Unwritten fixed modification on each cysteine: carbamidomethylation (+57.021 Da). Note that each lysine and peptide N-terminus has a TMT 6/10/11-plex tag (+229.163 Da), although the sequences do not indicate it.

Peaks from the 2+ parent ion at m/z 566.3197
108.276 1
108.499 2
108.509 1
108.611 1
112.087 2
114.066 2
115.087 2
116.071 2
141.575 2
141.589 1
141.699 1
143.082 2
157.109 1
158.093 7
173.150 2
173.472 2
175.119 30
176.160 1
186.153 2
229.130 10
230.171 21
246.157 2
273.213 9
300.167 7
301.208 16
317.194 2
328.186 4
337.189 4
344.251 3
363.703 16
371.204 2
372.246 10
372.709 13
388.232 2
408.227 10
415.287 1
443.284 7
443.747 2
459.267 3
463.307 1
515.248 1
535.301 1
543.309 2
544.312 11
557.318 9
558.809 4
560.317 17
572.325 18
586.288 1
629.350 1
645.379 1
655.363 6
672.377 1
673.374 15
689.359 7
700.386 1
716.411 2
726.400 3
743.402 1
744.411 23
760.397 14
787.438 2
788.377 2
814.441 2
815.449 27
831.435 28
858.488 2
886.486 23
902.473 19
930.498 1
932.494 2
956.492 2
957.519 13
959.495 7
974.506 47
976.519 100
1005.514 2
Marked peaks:
175.119: y1
831.435: y9
815.449: b7
886.486: b8
744.411: b6
230.171: cleaved tag
572.325: b4
560.317: y6
301.208: b1
673.374: b5
760.397: y8
957.519: b9
372.246: b2
229.130: y2-NH3
273.213: a1
557.318: precursor-H2O++
443.284: b3
689.359: y7
158.093: y1-NH3
300.167: y3-NH3
655.363: b5-H2O
459.267: y5
726.400: b6-H2O
344.251: a2
371.204: y4-NH3
112.087: immonium R-NH3
388.232: y4
246.157: y2
317.194: y3
115.087: internal AA-CO
716.411: a6
143.082: internal AA
858.488: a8
157.109: y1-H2O
645.379: a5
415.287: a3
Call: AAAETAAAAR (99%)
Formula: C44[13C]4H83N14[15N]O16
Monoisotopic mass: 1130.6247 Da
Precursor mass error: +0.2 ppm
Taxon: Chlamydomonas reinhardtii
Precursor neutral mass: 1130.625 Da

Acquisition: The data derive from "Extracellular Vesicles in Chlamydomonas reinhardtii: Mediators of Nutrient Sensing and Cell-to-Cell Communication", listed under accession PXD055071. Organism(s): Chlamydomonas reinhardtii. Cells grown in TAP or nitrogen-free TAP under continuous light at 25 °C; extracellular vesicles isolated from culture medium and proteins analysed by LC-MS/MS on an Orbitrap Fusion. The sample: material: extracellular vesicles from culture medium. Protein digestion was performed with trypsin. How were the spectra acquired? On Orbitrap Fusion, using HCD.